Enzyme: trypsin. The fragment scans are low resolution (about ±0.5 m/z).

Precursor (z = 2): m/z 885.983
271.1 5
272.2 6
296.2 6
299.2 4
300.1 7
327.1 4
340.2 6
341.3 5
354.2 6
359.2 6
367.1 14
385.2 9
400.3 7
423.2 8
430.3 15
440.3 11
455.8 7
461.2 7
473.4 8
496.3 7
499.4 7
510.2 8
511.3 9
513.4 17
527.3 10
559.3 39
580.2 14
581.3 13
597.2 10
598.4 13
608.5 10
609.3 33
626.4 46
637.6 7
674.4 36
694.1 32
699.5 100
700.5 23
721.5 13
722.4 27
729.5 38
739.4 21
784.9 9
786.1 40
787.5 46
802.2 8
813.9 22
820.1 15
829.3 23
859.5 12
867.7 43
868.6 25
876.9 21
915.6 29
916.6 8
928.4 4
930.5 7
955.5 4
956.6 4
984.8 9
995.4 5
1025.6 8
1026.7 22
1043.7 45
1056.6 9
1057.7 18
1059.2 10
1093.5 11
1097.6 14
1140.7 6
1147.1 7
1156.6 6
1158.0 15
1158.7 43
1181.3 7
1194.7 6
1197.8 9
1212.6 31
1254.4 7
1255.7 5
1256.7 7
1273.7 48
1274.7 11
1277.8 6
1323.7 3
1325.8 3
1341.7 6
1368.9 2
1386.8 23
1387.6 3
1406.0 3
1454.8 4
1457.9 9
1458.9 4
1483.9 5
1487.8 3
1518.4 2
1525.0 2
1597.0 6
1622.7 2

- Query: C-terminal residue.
  R = arginine.

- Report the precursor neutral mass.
  Neutral mass = 2 × (m/z − 1.00728) = 1769.951 Da.

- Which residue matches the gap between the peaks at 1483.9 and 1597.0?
  The two peaks differ by 113.1; this matches leucine or isoleucine (L/I), residue mass 113.1.

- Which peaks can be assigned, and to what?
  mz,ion
359.2,y3
385.2,b4
430.3,y4
513.4,y9-H2O^2
559.3,y5
580.2,y10^2
637.6,y11^2
674.4,y6
694.1,y12^2
729.5,y13^2
786.1,y14^2
787.5,y7
876.9,p-H2O^2
915.6,y8
916.6,y8 13C
984.8,b9
1025.6,y9-H2O
1026.7,y9-NH3
1043.7,y9
1097.6,b10
1140.7,y10-H2O
1158.7,y10
1194.7,b11-H2O
1212.6,b11
1255.7,y11-H2O
1256.7,y11-NH3
1273.7,y11
1274.7,y11 13C
1323.7,b12-H2O
1341.7,b12
1368.9,y12-H2O
1386.8,y12
1457.9,y13
1458.9,y13 13C
1483.9,b14
1597.0,b15

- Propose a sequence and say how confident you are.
  1. ISLALDDQKLDEAAIR (confident, 99%)

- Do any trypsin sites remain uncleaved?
  Total missed: 1 (after K9).

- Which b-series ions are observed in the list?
  b4, b9, b10, b11, b12, b14 and b15.

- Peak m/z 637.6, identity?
  m/z 637.6 is y11^2: the last 11 residues (DDQKLDEAAIR), charge 2+.